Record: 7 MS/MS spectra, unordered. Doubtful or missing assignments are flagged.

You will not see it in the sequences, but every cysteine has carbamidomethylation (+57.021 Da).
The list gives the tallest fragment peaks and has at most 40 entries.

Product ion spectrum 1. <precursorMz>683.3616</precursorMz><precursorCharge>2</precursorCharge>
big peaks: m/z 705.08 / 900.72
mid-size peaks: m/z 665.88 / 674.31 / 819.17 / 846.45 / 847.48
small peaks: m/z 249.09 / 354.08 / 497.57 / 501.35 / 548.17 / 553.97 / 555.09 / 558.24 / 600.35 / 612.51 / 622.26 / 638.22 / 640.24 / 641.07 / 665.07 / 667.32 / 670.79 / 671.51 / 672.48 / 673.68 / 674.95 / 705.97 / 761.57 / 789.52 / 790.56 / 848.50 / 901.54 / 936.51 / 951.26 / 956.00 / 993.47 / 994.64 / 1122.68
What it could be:
  EEIFGPVM[+15.9949]SVLK selected as M+1 (prob. 0.90)
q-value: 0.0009
Protein match: Aldehyde dehydrogenase domain-containing protein (KP509_24G037200, A0A8T2RW41)
Protein's organism: Ceratopteris richardii
Measured neutral mass: 1364.709 Da (M+1 peak)
Order not fixed by the main ion series: P6-K12
Annotation: b3-H2O at 354.08, y9 2+ at 497.57, b4-H2O at 501.35, a5 at 548.17, y10 2+ at 553.97, b5-H2O at 558.24, y7 at 789.52, y8 at 846.45, y8 M+1 at 847.48, y9 at 993.47, y9 M+1 at 994.64

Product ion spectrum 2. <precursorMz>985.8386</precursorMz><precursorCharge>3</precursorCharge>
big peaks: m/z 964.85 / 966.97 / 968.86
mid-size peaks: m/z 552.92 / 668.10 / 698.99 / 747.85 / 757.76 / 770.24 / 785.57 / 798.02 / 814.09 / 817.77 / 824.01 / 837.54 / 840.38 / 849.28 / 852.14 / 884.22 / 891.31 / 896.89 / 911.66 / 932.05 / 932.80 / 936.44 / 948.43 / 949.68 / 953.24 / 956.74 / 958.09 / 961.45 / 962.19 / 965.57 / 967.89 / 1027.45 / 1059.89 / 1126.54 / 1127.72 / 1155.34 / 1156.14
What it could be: no reliable match
Measured neutral mass: 2954.494 Da

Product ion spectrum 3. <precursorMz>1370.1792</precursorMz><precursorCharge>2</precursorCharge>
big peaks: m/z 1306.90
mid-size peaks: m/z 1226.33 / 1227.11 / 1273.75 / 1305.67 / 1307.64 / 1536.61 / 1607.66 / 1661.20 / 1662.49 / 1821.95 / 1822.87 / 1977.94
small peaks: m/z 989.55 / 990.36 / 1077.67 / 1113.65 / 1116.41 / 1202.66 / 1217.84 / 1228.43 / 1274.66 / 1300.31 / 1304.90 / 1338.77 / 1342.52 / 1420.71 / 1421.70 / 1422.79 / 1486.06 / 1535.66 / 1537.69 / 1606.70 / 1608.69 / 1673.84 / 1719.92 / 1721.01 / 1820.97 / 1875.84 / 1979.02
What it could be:
  SAQPYTLGVTLADFGNLSDDQLQQR selected as M+2 (prob. 0.85)
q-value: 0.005
Protein match: Cytosol aminopeptidase domain-containing protein (KP509_25G052500, A0A8T2RS95)
Protein's organism: Ceratopteris richardii
Measured neutral mass: 2738.344 Da (M+2 peak)
Order not fixed by the main ion series: S1-Q3, P4-V9, G15-L17, S18-R25
Annotation: y8 at 989.55, b11-H2O at 1113.65, b12 at 1202.66, y22 2+ at 1226.33, y11 at 1273.75, y11 M+1 at 1274.66, y12 at 1420.71, y12 M+1 at 1421.70, y13 at 1535.66, y14 at 1606.70, y15 at 1719.92, y16 at 1820.97

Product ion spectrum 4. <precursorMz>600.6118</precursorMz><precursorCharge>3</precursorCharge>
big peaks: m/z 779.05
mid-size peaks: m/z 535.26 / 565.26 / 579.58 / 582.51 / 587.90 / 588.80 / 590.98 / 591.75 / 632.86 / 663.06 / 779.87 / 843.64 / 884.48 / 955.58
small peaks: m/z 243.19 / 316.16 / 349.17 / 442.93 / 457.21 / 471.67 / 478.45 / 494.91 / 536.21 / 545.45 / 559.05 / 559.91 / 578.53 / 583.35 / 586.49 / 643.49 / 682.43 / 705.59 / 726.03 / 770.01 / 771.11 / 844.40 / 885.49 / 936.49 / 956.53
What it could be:
  IEFFHGEQEFWSSR selected as M+1 (prob. 0.99)
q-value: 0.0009
Protein match: Uncharacterized protein (KP509_03G030100, A0A8T2V668)
Protein's organism: Ceratopteris richardii
Measured neutral mass: 1798.814 Da (M+1 peak)
Order not fixed by the main ion series: F4-Q8, S12-R14
Annotation: b2 at 243.19, y3 at 349.17, b8 2+ at 494.91, y4 at 535.26, y4 M+1 at 536.21, b10 2+ at 632.86, y5 at 682.43, y11 2+ at 705.59, b11 2+ at 726.03, y12 2+ at 779.05, y13 2+ at 843.64

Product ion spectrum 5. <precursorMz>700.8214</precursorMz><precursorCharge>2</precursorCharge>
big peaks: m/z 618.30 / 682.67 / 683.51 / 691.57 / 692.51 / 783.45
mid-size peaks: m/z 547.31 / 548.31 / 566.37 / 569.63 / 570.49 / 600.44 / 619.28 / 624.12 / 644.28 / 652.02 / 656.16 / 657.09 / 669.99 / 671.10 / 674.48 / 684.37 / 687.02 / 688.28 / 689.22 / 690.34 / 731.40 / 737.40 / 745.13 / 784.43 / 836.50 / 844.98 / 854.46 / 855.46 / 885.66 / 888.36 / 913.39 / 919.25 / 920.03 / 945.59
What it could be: unknown
Measured neutral mass: 1399.628 Da

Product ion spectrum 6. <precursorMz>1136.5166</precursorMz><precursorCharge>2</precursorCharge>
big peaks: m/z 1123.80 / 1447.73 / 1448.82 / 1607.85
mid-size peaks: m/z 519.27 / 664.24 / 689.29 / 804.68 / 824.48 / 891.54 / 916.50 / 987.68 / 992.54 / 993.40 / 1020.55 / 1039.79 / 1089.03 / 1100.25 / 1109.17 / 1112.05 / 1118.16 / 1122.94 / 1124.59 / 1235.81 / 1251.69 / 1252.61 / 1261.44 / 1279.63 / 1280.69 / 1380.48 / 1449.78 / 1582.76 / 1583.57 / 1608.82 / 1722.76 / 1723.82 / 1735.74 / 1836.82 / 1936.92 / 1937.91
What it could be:
  GGASYIDCPVQMTSDGIAICR selected as M+1 (prob. 0.99)
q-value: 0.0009
Protein match: glycerophosphodiester phosphodiesterase (KP509_08G056600, A0A8T2UE80)
Protein's organism: Ceratopteris richardii
Measured neutral mass: 2271.019 Da (M+1 peak)
Order not fixed by the main ion series: G1-I6, P9-V10, S14-D15, G16-I17, A18-I19, C20-R21
Annotation: y4 at 519.27, b7 at 664.24, y6 at 689.29, y14 2+ or y7 at 804.68, b8 at 824.48, y8 at 891.54, y9 at 992.54, y9 M+1 at 993.40, b10 at 1020.55, y10 at 1123.80, y11 at 1251.69, b12 at 1279.63, b12 M+1 at 1280.69, y13 at 1447.73, y13 M+1 at 1448.82, b15 at 1582.76, b15 M+1 at 1583.57, y14 at 1607.85, y14 M+1 at 1608.82, y15 at 1722.76, y15 M+1 at 1723.82, b17-NH3 at 1735.74, b19 at 1936.92, b19 M+1 at 1937.91

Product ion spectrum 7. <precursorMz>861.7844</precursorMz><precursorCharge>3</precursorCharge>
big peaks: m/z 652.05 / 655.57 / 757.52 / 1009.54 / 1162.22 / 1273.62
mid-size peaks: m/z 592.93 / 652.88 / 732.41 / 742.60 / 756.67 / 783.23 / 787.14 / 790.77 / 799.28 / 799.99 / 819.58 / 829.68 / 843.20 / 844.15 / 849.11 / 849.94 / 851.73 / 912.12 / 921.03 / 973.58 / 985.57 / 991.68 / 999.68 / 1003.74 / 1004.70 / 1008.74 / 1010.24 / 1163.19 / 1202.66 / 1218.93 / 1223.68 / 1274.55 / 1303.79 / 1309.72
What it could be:
  FPLNEELETEAPNINEAAVQLIK selected as M+1 (prob. 0.90)
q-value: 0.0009
Protein match: assimilatory sulfite reductase (ferredoxin) (KP509_16G077400, A0A8T2T4Q0)
Protein's organism: Ceratopteris richardii
Measured neutral mass: 2582.331 Da (M+1 peak)
Order not fixed by the main ion series: F1-E5, E6-E10, P12-I14, N15-E16, A17-L21
Annotation: y12 2+ at 655.57, y7 at 742.60, b14 2+ at 799.28, b16-H2O 2+ at 912.12, b16 2+ at 921.03, y9 at 985.57, y18 2+ at 991.68, b21 2+ at 1162.22, b10 at 1202.66, b22 2+ at 1218.93, b11 at 1273.62, b11 M+1 at 1274.55, y12 at 1309.72

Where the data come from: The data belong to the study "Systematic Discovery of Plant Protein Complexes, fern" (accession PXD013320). Sample from Ceratopteris richardii. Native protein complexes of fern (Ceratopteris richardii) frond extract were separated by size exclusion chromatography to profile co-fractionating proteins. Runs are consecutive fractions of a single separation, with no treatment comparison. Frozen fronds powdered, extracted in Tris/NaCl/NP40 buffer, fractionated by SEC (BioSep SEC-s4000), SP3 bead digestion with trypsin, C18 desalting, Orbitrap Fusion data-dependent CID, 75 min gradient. Peptides were produced with trypsin as the protease. MS used: Orbitrap Fusion. Fragment masses are of low resolution, good to about 0.5 m/z.